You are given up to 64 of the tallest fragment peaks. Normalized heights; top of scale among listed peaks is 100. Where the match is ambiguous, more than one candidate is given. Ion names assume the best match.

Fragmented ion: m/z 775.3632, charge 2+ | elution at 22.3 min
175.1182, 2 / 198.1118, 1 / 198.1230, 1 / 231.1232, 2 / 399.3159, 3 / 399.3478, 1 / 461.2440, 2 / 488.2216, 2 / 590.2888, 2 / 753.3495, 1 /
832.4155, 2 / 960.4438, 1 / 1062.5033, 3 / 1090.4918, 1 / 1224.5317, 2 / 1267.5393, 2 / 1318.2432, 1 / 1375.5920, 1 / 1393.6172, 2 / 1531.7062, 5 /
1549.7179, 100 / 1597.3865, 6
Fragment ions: {"175.12": "y1", "461.24": "y4", "590.29": "y5", "832.42": "y7", "1062.50": "y9", "488.22": "b4", "960.44": "b8", "1375.59": "b12", "1267.54": "y11-NH3", "1549.72": "p"}
Assignment: KHAETELEEAQSR, carrying a sodium ion in place of a proton (+21.982 Da) at an undetermined site
Confidence in the match: tentative

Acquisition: Organism: Schistosoma mansoni. Sample conditions: material: esophageal fragment of adult worm; time: adult, 45 days after mouse infection. The protease here was trypsin. The instrument was Q Exactive HF.